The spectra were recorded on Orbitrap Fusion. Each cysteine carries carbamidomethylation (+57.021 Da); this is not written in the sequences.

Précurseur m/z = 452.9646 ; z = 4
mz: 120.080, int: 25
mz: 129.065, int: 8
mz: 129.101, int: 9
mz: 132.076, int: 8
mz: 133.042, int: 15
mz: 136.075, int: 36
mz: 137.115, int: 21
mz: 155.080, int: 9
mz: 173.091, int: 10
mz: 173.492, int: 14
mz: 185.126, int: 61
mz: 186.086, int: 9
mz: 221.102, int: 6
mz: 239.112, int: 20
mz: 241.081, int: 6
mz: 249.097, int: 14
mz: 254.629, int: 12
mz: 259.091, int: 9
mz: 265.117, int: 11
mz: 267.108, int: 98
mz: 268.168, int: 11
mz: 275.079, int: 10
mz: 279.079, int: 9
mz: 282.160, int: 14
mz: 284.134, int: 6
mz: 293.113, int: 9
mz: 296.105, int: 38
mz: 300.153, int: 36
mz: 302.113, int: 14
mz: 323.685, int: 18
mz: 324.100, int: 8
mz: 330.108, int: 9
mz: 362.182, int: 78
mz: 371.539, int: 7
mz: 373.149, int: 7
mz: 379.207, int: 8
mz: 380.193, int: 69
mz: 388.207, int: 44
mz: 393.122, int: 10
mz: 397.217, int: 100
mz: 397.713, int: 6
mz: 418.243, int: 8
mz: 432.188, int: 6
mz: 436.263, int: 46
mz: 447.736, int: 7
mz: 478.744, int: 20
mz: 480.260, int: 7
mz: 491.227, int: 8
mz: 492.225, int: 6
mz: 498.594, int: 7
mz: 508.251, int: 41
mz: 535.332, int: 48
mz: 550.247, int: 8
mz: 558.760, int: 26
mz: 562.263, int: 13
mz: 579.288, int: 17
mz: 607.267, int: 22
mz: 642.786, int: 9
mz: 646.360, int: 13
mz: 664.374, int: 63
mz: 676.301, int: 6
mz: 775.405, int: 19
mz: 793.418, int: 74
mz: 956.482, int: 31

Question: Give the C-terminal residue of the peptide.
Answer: Arginine, R.

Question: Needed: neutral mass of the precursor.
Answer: Result 1807.829 Da; calc: (m/z − 1.00728) × 4.

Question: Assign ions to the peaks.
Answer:
mz,ion
185.13,y1
300.15,y2
436.26,y3
535.33,y4
268.17,y4++
664.37,y5
793.42,y6
956.48,y7
478.74,y7++
558.76,y8++
267.11,b2
380.19,b3
508.25,b4
254.63,b4++
579.29,b5
646.36,y5-H2O
323.69,y5-H2O++
775.41,y6-H2O
388.21,y6-H2O++
550.25,y8-NH3++
607.27,y9-NH3++
642.79,y10-NH3++
249.10,b2-H2O
362.18,b3-H2O
491.23,b4-NH3
562.26,b5-NH3
676.30,b6-NH3
239.11,a2
480.26,a4
186.09,internal-AN
241.08,internal-EE-H2O
259.09,internal-EE
265.12,internal-YE-CO
275.08,internal-NC
293.11,internal-YE
296.11,internal-CY-CO
324.10,internal-CY
133.04,Imm-C(cam)
136.08,Imm-Y

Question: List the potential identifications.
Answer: HELQANCYEEVK(+8.01)DR(+10.01)
Probability: 0.99

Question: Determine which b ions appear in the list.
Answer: b2, b3, b4 and b5.

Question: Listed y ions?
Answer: y1, y2, y3, y4, y5, y6, y7 and y8.

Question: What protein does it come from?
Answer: Cofilin-1 (CFL1, P23528), residues 133 to 146.